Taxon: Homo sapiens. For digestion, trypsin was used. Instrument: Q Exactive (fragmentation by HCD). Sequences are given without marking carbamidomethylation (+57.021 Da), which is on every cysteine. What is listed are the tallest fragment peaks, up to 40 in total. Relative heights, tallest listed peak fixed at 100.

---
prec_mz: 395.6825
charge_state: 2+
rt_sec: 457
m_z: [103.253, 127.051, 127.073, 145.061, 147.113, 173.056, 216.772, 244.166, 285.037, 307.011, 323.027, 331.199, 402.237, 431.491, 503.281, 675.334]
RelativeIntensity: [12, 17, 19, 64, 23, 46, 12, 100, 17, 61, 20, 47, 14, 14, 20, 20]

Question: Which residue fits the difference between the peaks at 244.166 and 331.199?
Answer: It works out to 87.033, which fits serine (S) (residue mass 87.032).

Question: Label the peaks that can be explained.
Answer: 244.17 = y2; 145.06 = b2; 331.20 = y3; 147.11 = y1; 127.05 = b2-H2O

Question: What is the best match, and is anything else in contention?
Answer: GSEEGSPK (confidence 95%)

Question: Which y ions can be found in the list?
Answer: y1, y2 and y3.

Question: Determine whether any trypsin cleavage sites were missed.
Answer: Missed sites: 0.

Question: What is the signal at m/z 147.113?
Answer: At m/z 147.113: y1, corresponding to the last residue (K), charge 1+.

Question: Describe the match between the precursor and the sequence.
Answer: Error in ppm: 0.0 (calculated m/z 395.6825).